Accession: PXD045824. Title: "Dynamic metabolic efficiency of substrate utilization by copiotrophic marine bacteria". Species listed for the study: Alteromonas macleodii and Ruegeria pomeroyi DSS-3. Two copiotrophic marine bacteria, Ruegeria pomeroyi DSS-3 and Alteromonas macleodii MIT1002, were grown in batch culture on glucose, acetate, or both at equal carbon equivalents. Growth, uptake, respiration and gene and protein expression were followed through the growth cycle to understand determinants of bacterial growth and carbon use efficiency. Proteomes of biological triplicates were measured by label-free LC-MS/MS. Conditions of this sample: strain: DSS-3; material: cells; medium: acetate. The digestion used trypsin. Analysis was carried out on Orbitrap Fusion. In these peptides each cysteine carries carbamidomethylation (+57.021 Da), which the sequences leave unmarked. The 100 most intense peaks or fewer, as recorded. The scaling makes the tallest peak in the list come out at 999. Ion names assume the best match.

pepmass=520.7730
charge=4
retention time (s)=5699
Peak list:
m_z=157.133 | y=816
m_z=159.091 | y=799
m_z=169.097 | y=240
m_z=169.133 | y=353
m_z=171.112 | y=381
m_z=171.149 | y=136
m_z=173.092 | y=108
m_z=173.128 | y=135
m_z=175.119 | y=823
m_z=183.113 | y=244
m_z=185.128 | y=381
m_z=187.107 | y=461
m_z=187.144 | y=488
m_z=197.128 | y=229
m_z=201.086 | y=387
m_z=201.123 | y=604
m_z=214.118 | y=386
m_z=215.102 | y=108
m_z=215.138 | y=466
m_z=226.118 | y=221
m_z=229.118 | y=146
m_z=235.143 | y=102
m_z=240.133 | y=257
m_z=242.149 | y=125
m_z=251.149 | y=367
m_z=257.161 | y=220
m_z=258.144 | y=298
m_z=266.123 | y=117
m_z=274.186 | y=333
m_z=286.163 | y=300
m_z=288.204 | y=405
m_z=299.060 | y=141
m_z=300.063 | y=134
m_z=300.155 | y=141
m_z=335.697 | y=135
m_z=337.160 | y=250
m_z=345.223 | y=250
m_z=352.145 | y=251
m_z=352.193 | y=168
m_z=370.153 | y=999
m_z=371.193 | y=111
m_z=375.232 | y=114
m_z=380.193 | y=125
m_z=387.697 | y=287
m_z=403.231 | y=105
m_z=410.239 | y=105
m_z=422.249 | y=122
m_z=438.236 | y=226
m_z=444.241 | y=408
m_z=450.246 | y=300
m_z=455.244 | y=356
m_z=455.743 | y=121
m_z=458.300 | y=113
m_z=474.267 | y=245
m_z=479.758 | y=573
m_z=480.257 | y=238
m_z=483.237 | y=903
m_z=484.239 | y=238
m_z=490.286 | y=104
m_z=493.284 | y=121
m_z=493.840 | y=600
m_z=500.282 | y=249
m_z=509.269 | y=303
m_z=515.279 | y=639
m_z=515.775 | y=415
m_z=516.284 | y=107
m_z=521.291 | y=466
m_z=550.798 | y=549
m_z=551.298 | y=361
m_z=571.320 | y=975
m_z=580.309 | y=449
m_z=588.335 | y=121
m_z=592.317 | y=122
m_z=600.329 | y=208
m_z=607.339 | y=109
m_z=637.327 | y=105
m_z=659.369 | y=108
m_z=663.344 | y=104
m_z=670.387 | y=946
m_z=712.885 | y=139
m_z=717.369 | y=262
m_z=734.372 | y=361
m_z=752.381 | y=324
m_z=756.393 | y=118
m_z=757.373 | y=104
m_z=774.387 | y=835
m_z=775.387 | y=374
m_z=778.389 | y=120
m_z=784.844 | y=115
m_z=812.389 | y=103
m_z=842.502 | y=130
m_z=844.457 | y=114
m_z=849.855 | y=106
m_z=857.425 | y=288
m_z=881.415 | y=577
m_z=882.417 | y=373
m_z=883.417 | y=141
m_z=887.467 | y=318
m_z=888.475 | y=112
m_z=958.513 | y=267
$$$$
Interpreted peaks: b(3) at 370.15, b(4) at 483.24, y(7) at 774.39, y(10)++ at 515.28, b(8) at 881.42, y(9)++ at 479.76, y(11)++ at 550.80, y(5) at 580.31, y(10)++ M+1 at 515.78, y(8)++ at 444.24, internal AAA at 214.12, y(7) M+1 at 775.39, b(8) M+1 at 882.42, y(11)++ M+1 at 551.30, b(7)-H2O at 734.37, a(4) at 455.24, b(7) at 752.38, y(8) at 887.47, y(4) at 509.27, y(2)-NH3 at 258.14, y(7)++ at 387.70, y(9) at 958.51, y(6) at 717.37, b(3)-H2O at 352.15, internal GHAA at 337.16, y(9)++ M+1 at 480.26, b(4) M+1 at 484.24, y(3) at 438.24, y(2)-H2O at 257.16, y(12)++ at 600.33, b(8) M+2 at 883.42, internal AEV at 300.16, internal VAA at 242.15, internal GHA at 266.12, y(8) M+1 at 888.48, internal AEVA at 371.19, y(7)-NH3 at 757.37
Leading candidate: MTHLPTAEVAAALGHAAYQK
Est. probability: 0.99
Calculated monoisotopic mass: 2079.0571 Da | Precursor mass error: +2.8 ppm | Intensity explained: 44% | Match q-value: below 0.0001 | Residues whose order the peaks leave open: M1-H3, P5-A7, Y18-K20